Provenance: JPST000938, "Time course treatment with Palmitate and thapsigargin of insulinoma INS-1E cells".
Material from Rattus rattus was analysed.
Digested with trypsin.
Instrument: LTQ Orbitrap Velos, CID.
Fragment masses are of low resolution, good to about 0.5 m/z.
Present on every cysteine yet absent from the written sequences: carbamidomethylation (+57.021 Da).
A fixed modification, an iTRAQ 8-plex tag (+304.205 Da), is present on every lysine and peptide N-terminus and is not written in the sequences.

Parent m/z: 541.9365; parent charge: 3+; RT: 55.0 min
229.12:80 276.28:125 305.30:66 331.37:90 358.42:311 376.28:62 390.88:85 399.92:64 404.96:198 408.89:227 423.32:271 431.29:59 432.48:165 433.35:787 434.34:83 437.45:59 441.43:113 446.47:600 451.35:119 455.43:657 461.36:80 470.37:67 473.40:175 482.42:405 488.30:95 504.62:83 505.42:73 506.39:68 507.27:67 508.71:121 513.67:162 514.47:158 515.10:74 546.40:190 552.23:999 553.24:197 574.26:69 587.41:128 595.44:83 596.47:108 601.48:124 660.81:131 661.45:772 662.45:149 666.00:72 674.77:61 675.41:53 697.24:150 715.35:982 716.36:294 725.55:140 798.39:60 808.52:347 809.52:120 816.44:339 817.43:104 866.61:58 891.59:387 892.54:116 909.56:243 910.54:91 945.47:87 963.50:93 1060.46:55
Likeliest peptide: QLDFTYEM(ox)TR, probability 0.99
Molecular formula: C64[13C]7H110N17[15N]O23S | Theoretical neutral mass: 1622.7917 Da | Mass error: -2.5 ppm | Intensity explained: 80%
Peaks accounted for: 276.28 (y2), 358.42 (y5(2+)), 399.92 (y6-18(2+)), 404.96 (b4(2+)), 408.89 (y6(2+)), 423.32 (y3), 433.35 (b1), 434.34 (b1 M+1), 446.47 (b5-18(2+)), 455.43 (b5(2+)), 473.40 (y7-18(2+)), 482.42 (y7(2+)), 546.40 (b2), 552.23 (y4), 553.24 (y4 M+1), 587.41 (y9-18(2+)), 596.47 (y9(2+)), 601.48 (b7(2+)), 661.45 (b3), 662.45 (b3 M+1), 666.00 (b8-18(2+)), 674.77 (b8(2+)), 715.35 (y5), 716.36 (y5 M+1), 725.55 (b9(2+)), 798.39 (y6-18), 808.52 (b4), 809.52 (b4 M+1), 816.44 (y6), 817.43 (y6 M+1), 891.59 (b5-18), 892.54 (b5-18 M+1), 909.56 (b5), 910.54 (b5 M+1), 945.47 (y7-18), 963.50 (y7), 1060.46 (y8-18)